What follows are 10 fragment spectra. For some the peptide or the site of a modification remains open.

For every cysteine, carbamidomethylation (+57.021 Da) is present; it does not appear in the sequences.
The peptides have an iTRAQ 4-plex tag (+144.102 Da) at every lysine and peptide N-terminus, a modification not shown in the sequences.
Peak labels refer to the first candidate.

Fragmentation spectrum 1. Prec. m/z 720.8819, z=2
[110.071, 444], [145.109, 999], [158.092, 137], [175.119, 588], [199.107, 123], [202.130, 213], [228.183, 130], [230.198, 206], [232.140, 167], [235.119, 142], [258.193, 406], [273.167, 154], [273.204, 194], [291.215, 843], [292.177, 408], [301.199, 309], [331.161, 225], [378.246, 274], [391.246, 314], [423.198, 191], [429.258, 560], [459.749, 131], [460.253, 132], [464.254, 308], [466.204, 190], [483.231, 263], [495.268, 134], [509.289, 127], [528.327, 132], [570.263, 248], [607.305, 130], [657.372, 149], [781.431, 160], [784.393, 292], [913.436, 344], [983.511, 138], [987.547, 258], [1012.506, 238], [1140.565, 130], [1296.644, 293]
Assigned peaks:
145.109 tag ion
175.119 y1
429.258 b3
913.436 y9
301.199 b2
784.393 y8
483.231 y5
570.263 y6
1012.506 y10
202.130 b1
273.204 a2
466.204 y5-NH3
232.140 y2
657.372 b5
158.092 y1-NH3
528.327 b4
1140.565 y11
ID: GVQVETISPGD(-18.01)GR
Posterior probability: 85%
Next best: other (15%)
Monoisotopic mass: 1439.7490 Da; Bonds covered: 9 of 12; Protein's organism: Mus musculus; Order taken from the database: T6-I7, P9-D11

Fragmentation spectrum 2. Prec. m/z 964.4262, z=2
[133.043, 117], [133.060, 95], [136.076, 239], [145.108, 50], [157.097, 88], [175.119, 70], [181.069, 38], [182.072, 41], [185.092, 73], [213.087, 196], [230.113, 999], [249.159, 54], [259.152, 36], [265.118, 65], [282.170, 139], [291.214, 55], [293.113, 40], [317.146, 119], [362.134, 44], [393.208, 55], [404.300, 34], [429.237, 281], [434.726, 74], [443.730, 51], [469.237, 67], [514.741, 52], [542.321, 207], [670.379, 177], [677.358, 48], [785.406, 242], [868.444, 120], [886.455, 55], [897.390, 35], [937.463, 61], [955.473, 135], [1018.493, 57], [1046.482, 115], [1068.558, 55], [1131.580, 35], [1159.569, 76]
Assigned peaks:
230.113 y2
429.237 b2
785.406 b5
136.076 imm. Y
542.321 b3
213.087 y2-NH3
670.379 b4
282.170 b1
868.444 b6-H2O
317.146 y3
133.043 imm. C(cam)
1046.482 b7
133.060 y1
157.097 int. SP-CO
1159.569 b8
185.092 int. SP
265.118 int. YE-CO
1018.493 a7
886.455 b6
514.741 b7-H2O++
145.108 tag ion
293.113 int. YE
1131.580 a8
ID: HFIQDTCLYECSPN
Posterior probability: 99%
Monoisotopic mass: 1926.8362 Da; Bonds covered: 11 of 13; Protein's organism: Mus musculus; Peptide ends: one end was not made by the enzyme; Order taken from the database: Y9-C11

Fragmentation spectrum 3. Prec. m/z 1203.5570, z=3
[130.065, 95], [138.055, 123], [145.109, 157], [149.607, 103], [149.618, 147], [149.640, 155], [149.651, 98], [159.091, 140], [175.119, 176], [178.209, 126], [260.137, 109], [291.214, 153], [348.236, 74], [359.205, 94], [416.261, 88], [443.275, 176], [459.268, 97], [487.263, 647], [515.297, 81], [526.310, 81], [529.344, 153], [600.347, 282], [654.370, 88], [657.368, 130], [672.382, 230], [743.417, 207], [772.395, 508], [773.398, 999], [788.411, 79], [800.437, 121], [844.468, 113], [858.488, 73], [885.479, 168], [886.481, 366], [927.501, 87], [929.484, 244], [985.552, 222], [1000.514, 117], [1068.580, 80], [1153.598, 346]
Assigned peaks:
1153.598 y9-CH4SO
929.484 b8
672.382 b5
743.417 b6
443.275 b3
175.119 y1
145.109 tag ion
529.344 y4
159.091 imm. W
800.437 b7
1000.514 b9
844.468 y6
416.261 y3
654.370 b5-H2O
927.501 y7-CH4SO
526.310 b4-H2O
ID: VAQTQAGEAAGGWTGQESLSDSDPEM(+15.99)WELLQR picked at isotope +1
Posterior probability: 40%
Next best: VAQTQAGEAAGGWTGQ(+0.98)ESLSDSDPEM(+15.99)WELLQR (30%); VAQTQAGEAAGGW(+15.99)TGQESLSDSDPEMWELLQR picked at isotope +1 (10%); VAQTQAGEAAGGWTGQESLSDSDP(+15.99)EMWELLQR picked at isotope +1 (10%)
Protein's organism: Mus musculus

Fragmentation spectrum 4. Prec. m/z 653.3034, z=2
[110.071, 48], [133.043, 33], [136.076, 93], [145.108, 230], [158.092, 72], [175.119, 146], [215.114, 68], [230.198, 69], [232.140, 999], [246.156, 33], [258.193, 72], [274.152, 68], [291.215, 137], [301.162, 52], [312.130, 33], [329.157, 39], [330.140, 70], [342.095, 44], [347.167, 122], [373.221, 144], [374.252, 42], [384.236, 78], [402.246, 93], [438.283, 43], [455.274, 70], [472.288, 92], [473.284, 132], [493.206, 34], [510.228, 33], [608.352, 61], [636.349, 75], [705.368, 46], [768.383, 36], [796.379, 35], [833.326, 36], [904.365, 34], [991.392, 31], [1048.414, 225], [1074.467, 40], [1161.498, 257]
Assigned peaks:
232.140 y2
145.108 tag ion
1048.414 y9
175.119 y1
473.284 b4
347.167 y3
136.076 imm. Y
402.246 b3
384.236 b3-H2O
636.349 b5
258.193 b1
158.092 y1-NH3
455.274 b4-H2O
330.140 y3-NH3
230.198 a1
215.114 y2-NH3
608.352 a5
374.252 a3
1074.467 b8
329.157 y3-H2O
768.383 a6
833.326 y6
796.379 b6
904.365 y7
493.206 y4-NH3
510.228 y4
133.043 imm. C(cam)
991.392 y8
ID: LGSAYCYN(+0.98)GR
Posterior probability: 99%
Monoisotopic mass: 1304.5941 Da; Bonds covered: 9 of 9; Protein's organism: Mus musculus; Order taken from the database: none

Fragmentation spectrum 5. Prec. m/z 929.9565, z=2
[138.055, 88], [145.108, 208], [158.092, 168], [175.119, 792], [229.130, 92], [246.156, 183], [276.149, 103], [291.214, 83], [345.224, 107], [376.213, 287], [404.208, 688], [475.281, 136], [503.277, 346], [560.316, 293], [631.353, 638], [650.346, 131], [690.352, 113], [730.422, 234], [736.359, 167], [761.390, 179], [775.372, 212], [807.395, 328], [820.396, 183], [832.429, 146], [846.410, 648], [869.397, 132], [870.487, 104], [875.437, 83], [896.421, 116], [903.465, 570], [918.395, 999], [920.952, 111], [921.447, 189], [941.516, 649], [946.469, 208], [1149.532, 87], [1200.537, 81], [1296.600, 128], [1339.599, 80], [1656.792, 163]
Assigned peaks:
918.395 b7
175.119 y1
404.208 b3
941.516 y11
503.277 b4
376.213 a3
145.108 tag ion
921.447 p-NH3++
246.156 y2
158.092 y1-NH3
475.281 a4
650.346 b5
920.952 p-H2O++
870.487 y10
276.149 b1
229.130 y2-NH3
1339.599 y14-NH3
ID: MGAVFMDAPVSGGVGAAR and a sodium ion in place of a proton (+21.982 Da), position not fixed by the fragments
Posterior probability: 40%
Next best: other (60%)

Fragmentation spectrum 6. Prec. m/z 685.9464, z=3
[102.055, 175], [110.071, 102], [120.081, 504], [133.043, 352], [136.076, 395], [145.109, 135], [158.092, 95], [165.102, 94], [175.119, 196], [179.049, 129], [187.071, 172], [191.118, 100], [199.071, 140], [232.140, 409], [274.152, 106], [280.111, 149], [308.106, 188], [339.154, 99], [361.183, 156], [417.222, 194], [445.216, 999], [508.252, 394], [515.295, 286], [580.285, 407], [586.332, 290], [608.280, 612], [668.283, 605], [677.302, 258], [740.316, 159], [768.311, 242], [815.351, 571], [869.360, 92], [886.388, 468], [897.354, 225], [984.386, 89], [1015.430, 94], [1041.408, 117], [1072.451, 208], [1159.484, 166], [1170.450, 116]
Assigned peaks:
445.216 b3
608.280 b4
668.283 y5
815.351 y6
120.081 imm. F
886.388 y7
232.140 y2
580.285 a4
136.076 imm. Y
508.252 y4
133.043 imm. C(cam)
768.311 b5
897.354 b6
1072.451 y9
175.119 y1
417.222 a3
308.106 int. FC
102.055 imm. E
187.071 int. GE
1159.484 y10
740.316 a5
361.183 y3
280.111 int. FC-CO
145.109 tag ion
1041.408 b8
1170.450 b9
158.092 y1-NH3
1015.430 y8
869.360 y7-NH3
984.386 b7
ID: N(+0.98)GQYCESGEAFCFEGR
Posterior probability: 95%
Monoisotopic mass: 2054.8220 Da; Bonds covered: 13 of 15; Protein's organism: Mus musculus; Order taken from the database: N1-Q3

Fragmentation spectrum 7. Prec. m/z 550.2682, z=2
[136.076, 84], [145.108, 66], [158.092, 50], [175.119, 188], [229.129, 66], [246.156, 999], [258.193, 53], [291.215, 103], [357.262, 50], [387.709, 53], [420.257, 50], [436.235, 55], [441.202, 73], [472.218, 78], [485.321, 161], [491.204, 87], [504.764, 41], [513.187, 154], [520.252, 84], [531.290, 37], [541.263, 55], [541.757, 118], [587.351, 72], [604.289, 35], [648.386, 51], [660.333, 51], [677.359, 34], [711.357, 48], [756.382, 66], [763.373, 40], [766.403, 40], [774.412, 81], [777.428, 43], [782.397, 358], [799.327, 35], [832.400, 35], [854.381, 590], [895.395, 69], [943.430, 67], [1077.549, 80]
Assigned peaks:
246.156 y2
854.381 b6
175.119 y1
513.187 b3
541.757 p-NH3++
587.351 y5
229.129 y2-NH3
145.108 tag ion
541.263 p-H2O++
158.092 y1-NH3
ID: ACDLLDAR plus a sodium ion in place of a proton (+21.982 Da), site not determined
Posterior probability: 35%
Next best: other (65%)

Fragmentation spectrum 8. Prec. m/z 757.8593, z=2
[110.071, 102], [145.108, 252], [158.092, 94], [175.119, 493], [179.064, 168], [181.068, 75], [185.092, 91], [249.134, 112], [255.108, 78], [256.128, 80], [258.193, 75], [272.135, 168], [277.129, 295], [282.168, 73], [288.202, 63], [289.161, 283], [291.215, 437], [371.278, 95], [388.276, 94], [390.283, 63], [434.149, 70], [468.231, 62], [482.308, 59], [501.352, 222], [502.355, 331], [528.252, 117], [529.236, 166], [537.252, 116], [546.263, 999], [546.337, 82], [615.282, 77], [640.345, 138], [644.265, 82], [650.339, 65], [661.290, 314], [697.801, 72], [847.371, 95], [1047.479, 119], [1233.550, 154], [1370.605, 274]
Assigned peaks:
546.263 y4
175.119 y1
661.290 y5
289.161 y2
145.108 tag ion
272.135 y2-NH3
529.236 y4-NH3
1233.550 y10
1047.479 y8
528.252 y4-H2O
537.252 b4-H2O
110.071 imm. H
847.371 y6
158.092 y1-NH3
644.265 y5-NH3
282.168 b1
650.339 b5-H2O
468.231 b3
ID: HGESLWN(+0.98)QENR
Posterior probability: 99%
Monoisotopic mass: 1513.7032 Da; Bonds covered: 7 of 10; Protein's organism: Mus musculus; Order taken from the database: G2-E3, S4-L5, Q8-E9

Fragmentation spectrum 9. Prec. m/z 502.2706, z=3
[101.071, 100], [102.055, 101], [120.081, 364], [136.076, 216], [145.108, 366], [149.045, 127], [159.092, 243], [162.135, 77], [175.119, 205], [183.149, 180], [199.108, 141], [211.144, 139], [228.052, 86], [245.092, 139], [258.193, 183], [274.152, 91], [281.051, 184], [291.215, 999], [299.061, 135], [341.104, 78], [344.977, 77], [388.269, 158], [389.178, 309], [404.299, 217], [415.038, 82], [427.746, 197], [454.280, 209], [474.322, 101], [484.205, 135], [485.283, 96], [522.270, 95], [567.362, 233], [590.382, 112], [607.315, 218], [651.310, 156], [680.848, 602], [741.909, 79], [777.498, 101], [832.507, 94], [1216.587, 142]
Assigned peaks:
291.215 y1
145.108 tag ion
120.081 imm. F
159.092 imm. W
607.315 y8++
404.299 y2
427.746 y5++
651.310 b4
590.382 y3
102.055 imm. E
522.270 b3
ID: FTEEIEWLK + a sodium ion in place of a proton (+21.982 Da) (site open)
Posterior probability: 90%
Protein's organism: Mus musculus

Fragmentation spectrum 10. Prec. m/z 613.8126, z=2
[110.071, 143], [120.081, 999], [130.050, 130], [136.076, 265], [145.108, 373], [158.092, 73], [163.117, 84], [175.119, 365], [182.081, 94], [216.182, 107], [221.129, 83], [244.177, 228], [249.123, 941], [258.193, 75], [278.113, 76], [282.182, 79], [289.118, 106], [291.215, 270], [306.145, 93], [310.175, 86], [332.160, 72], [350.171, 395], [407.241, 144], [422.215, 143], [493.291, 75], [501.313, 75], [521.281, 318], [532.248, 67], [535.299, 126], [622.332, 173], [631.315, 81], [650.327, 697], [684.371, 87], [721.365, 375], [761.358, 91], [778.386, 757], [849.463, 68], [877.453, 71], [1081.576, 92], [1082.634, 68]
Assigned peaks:
120.081 imm. F
249.123 y2
778.386 b6
650.327 b4
350.171 y3
721.365 b5
145.108 tag ion
521.281 b3
136.076 imm. Y
244.177 b1
622.332 a4
407.241 b2
216.182 a1
761.358 b6-NH3
278.113 int. YN
493.291 a3
332.160 y3-H2O
877.453 b7
849.463 a7
ID: VYNEAGVTFT(-18.01)
Posterior probability: 50%
Next best: VYNEAGVT(-18.01)FT (35%)
The peaks do not settle the modification site.
Protein's organism: Mus musculus

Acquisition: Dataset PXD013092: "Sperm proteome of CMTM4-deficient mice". Sample: Mus musculus. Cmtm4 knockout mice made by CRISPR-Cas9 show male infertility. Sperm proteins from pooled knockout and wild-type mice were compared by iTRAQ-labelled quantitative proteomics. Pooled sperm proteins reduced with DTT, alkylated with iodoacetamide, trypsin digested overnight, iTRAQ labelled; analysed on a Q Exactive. Sample conditions: material: sperm; itraq mix: Cmtm4 knockout and wild type. The digestion used trypsin. The instrument used was Q Exactive.